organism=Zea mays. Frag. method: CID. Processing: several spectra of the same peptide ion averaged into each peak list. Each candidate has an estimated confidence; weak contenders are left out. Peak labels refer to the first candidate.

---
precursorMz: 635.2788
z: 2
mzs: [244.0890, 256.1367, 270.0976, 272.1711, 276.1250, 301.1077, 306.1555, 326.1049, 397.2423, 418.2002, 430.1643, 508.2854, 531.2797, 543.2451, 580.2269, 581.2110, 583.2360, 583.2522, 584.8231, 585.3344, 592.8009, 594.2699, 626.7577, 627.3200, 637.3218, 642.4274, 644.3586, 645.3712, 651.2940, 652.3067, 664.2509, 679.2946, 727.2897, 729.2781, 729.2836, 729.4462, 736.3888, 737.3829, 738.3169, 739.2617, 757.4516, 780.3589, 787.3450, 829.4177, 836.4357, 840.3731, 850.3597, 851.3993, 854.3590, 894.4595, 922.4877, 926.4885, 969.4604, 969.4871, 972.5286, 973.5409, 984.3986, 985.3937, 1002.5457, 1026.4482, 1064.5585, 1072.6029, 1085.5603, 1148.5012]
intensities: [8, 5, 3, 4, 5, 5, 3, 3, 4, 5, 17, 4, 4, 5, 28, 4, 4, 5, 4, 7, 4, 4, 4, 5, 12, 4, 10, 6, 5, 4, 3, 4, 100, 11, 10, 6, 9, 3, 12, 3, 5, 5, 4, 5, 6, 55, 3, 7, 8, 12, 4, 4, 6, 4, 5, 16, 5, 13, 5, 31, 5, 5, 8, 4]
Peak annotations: 306.1555 y2; 580.2269 y4; 727.2897 y5; 840.3731 y6; 1026.4482 y7; 244.0890 b2; 430.1643 b3; 543.2451 b4; 626.7577 prec-NH3^2
Peptide candidates: {"NEWIFC[+57.0215]NMR": "99%"}
Mods: carbamidomethylation on C6; Elemental formula: C55H80N16O15S2; Monoisotopic mass: 1268.5430 Da; Cleavages seen: 5 of 8; Residues the ladder does not order: N1-E2, C6-N7, M8-R9